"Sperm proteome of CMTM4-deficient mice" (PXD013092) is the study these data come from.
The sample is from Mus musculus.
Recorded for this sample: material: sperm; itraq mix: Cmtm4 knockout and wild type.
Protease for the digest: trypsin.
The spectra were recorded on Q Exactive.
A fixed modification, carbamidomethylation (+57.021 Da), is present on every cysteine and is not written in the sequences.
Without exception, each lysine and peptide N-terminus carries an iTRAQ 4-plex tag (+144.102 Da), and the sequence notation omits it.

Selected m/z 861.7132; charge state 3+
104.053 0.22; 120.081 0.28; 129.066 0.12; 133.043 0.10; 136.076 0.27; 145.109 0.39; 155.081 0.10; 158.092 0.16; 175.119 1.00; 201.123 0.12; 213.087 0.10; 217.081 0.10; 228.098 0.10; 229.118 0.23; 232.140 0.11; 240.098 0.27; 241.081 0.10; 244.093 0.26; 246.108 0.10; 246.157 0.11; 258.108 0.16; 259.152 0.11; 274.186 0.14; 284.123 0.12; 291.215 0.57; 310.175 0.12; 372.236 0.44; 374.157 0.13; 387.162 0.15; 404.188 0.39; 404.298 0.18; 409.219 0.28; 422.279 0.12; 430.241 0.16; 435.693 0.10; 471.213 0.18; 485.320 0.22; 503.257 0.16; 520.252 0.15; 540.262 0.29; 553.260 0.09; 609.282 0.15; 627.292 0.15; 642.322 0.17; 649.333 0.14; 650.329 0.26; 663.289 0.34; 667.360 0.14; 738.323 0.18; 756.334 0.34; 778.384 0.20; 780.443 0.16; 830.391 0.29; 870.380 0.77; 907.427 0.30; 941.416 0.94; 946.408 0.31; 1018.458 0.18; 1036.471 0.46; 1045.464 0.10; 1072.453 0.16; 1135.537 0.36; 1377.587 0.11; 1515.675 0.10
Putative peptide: TYMSENAMGSTMVEEQFVGGDR
Confidence: 99%
Chemical formula: C104[13C]3H167N28[15N]O39S3; Monoisotopic mass: 2582.1209 Da; Precursor error: -1.2 ppm; Share of listed intensity explained: 64%; Cleavages seen: 16 of 21; From protein: GPI-anchor transamidase component GPAA1 (Gpaa1, Q9WTK3); Organism: Mus musculus; Order not shown by the fragments: G9-M12, G19-D21
Peaks accounted for:
104.053 0.22 <Imm-M>; 120.081 0.28 <Imm-F>; 129.066 0.12 <none>; 133.043 0.10 <none>; 136.076 0.27 <Imm-Y>; 145.109 0.39 <whole tag>; 155.081 0.10 <none>; 158.092 0.16 <y1-NH3>; 175.119 1.00 <y1>; 201.123 0.12 <internal-VE-CO>; 213.087 0.10 <none>; 217.081 0.10 <internal-SE>; 228.098 0.10 <internal-GST-H2O>; 229.118 0.23 <internal-VE>; 232.140 0.11 <none>; 240.098 0.27 <internal-EQ-H2O>; 241.081 0.10 <none>; 244.093 0.26 <internal-EN>; 246.108 0.10 <internal-GST>; 246.157 0.11 <b1>; 258.108 0.16 <internal-EQ>; 259.152 0.11 <none>; 274.186 0.14 <none>; 284.123 0.12 <none>; 291.215 0.57 <none>; 310.175 0.12 <none>; 372.236 0.44 <none>; 374.157 0.13 <none>; 387.162 0.15 <y4-NH3>; 404.188 0.39 <y4>; 404.298 0.18 <none>; 409.219 0.28 <b2>; 422.279 0.12 <none>; 430.241 0.16 <none>; 435.693 0.10 <none>; 471.213 0.18 <none>; 485.320 0.22 <none>; 503.257 0.16 <y5>; 520.252 0.15 <none>; 540.262 0.29 <b3>; 553.260 0.09 <none>; 609.282 0.15 <b4-H2O>; 627.292 0.15 <b4>; 642.322 0.17 <none>; 649.333 0.14 <none>; 650.329 0.26 <y6>; 663.289 0.34 <none>; 667.360 0.14 <none>; 738.323 0.18 <b5-H2O>; 756.334 0.34 <b5>; 778.384 0.20 <y7>; 780.443 0.16 <none>; 830.391 0.29 <none>; 870.380 0.77 <b6>; 907.427 0.30 <y8>; 941.416 0.94 <b7>; 946.408 0.31 <none>; 1018.458 0.18 <y9-H2O>; 1036.471 0.46 <y9>; 1045.464 0.10 <none>; 1072.453 0.16 <b8>; 1135.537 0.36 <y10>; 1377.587 0.11 <none>; 1515.675 0.10 <none>